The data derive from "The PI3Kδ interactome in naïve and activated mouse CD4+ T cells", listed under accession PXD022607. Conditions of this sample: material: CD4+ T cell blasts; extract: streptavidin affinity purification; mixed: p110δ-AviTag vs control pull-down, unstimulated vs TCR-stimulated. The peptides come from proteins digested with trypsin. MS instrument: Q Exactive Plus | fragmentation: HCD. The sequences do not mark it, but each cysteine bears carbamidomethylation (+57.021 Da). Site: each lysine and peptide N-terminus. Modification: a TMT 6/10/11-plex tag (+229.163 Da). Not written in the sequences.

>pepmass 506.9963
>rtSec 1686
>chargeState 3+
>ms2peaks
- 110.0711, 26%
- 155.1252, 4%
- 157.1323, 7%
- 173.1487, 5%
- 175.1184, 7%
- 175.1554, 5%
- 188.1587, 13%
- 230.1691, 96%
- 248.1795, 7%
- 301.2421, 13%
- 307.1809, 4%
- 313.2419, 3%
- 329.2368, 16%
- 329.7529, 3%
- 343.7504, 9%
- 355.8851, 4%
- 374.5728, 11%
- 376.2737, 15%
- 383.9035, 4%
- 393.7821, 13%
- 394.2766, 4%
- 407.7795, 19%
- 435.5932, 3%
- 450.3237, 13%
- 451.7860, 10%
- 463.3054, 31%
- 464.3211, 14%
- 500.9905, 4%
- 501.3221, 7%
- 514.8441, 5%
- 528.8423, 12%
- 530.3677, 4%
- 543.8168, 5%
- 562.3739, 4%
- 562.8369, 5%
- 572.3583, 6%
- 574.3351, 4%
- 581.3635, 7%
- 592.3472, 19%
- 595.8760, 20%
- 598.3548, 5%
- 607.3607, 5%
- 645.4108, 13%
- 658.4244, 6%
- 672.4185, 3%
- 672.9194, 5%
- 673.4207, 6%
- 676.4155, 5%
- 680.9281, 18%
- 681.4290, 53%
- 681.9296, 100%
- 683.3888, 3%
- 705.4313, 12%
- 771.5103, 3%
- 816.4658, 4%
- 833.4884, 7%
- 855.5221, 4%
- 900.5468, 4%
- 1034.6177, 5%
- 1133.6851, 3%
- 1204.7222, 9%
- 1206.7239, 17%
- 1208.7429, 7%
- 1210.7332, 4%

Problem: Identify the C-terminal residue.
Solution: K (lysine).

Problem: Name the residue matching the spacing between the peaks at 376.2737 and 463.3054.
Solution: gap=87.0317; residue=serine (S); residue mass=87.0320

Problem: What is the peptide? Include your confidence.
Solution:
#1 KVGALESK: 0.95

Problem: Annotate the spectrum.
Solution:
376.2737	y1
463.3054	y2
592.3472	y3
705.4313	y4
833.4884	y6
343.7504	b2^2
407.7795	b4^2
464.3211	b5^2
528.8423	b6^2
572.3583	b7^2
574.3351	y3-H2O
816.4658	y6-NH3
500.9905	p-H2O^3
501.3221	p-NH3^3
230.1691	intact tag